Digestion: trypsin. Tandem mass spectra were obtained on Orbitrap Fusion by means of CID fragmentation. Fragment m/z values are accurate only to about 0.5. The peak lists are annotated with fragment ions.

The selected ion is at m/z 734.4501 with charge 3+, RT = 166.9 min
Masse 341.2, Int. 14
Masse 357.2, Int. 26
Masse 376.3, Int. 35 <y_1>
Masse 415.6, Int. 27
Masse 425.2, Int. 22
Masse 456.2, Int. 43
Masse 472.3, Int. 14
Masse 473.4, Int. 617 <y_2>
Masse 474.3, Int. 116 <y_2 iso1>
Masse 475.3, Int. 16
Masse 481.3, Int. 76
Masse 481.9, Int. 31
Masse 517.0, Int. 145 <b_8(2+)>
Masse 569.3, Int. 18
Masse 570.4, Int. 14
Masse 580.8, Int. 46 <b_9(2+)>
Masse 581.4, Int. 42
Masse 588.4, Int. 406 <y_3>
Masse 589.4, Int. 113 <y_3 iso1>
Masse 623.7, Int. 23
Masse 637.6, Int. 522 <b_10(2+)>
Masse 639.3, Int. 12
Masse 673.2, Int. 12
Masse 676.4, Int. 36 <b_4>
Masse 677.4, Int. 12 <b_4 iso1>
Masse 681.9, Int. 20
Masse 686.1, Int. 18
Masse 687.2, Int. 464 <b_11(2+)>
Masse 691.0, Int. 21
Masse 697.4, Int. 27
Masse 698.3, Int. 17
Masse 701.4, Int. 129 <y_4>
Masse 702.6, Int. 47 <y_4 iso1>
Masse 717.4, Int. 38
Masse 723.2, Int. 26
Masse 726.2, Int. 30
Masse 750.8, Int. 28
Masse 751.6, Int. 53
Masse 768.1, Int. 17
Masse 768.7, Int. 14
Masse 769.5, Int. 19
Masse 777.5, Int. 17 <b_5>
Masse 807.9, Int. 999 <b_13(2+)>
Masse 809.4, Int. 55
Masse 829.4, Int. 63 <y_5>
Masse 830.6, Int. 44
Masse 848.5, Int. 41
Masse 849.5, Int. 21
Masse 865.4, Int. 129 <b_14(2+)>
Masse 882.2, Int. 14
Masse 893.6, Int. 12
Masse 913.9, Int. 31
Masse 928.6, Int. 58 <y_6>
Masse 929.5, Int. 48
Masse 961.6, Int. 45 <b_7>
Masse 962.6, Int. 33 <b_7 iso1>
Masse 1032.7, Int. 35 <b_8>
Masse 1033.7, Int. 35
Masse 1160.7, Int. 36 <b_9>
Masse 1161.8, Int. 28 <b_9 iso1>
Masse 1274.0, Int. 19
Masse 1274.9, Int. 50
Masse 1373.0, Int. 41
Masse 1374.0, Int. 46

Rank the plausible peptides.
{"[TMT6plex]-YLGITALAQIVQLDPK[TMT6plex]": "99%"}